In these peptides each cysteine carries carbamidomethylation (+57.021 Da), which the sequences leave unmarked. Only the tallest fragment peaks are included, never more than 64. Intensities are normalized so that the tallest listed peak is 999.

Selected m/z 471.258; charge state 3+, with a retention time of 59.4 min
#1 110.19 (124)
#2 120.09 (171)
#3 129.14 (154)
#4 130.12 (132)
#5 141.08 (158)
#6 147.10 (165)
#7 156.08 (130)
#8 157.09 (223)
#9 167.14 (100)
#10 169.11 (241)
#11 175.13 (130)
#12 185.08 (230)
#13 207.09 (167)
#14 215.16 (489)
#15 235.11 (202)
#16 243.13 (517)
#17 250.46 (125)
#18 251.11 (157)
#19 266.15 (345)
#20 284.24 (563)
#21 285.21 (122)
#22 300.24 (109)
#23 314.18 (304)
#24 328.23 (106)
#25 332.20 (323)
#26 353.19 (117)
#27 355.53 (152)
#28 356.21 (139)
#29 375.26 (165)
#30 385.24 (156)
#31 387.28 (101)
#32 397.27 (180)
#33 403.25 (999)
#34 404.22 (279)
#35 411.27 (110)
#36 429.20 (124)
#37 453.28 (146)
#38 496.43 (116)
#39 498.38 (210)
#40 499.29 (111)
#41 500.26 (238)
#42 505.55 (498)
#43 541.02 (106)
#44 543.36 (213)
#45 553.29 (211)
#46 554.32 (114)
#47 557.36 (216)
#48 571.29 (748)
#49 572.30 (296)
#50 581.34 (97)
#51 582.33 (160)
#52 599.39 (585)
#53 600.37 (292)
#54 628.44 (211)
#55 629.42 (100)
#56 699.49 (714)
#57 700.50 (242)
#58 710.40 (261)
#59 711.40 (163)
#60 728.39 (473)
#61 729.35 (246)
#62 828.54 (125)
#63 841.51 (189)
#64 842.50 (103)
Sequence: PSFAPALETTLHK
Confidence: 0.99
PTMs: none
Molecular formula: C65H102N16O19
Intensity explained: 60%
Bonds covered: 11 of 12
Protein match: Clp protease ClpX (clpA, A0A147J5D4)
Position in protein: 2-14
Neutral mass: 1410.752 Da
Stretches of unproven order: P1-S2
Annotation:
110.19 → imm. H
120.09 → imm. F
129.14 → y1-H2O
147.10 → y1
157.09 → a2
167.14 → b2-H2O
185.08 → b2
266.15 → y2-H2O
284.24 → y2
300.24 → y5 2+
314.18 → b3-H2O
332.20 → b3
375.26 → a4
385.24 → b4-H2O
397.27 → y3
403.25 → b4
404.22 → b4 isotope
498.38 → y4
500.26 → b5
505.55 → y9 2+
541.02 → y10 2+
553.29 → b6-H2O
571.29 → b6
572.30 → b6 isotope
581.34 → y5-H2O
582.33 → y5-NH3
599.39 → y5
600.37 → y5 isotope
728.39 → y6
729.35 → y6 isotope
841.51 → y7
842.50 → y7 isotope

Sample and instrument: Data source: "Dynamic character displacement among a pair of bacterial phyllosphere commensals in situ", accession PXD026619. The study covers Rhizobium sp. Leaf68 and Sphingomonas sp. Leaf257. Peptides were generated by digestion with trypsin. MS/MS on Orbitrap Fusion, fragmentation by HCD. Fragments were measured at unit resolution, so match them within 0.5 m/z.